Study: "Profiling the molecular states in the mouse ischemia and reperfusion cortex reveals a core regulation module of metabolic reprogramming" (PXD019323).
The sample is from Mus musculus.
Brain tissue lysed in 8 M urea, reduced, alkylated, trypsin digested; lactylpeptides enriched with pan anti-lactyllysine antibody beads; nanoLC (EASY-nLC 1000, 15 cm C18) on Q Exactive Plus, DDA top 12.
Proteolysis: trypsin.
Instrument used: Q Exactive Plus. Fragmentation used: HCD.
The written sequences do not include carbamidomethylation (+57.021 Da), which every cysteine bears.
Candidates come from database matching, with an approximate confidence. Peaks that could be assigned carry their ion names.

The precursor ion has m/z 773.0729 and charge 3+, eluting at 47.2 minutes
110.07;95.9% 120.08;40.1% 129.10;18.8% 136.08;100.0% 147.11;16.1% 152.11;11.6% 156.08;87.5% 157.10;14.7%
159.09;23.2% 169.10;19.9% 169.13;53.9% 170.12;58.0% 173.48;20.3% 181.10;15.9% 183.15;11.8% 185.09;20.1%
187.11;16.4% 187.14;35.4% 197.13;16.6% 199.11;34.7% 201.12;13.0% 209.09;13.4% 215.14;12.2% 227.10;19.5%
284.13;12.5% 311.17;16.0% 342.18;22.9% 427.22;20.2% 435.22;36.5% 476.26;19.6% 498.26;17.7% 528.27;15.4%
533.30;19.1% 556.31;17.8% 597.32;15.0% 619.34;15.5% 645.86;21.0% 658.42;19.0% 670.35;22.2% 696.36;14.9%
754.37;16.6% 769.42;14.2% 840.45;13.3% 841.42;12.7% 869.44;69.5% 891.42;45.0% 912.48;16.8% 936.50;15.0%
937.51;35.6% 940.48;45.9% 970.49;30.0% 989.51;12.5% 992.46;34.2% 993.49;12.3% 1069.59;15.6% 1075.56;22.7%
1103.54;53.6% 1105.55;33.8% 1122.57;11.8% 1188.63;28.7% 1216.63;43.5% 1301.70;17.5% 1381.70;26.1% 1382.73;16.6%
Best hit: unidentified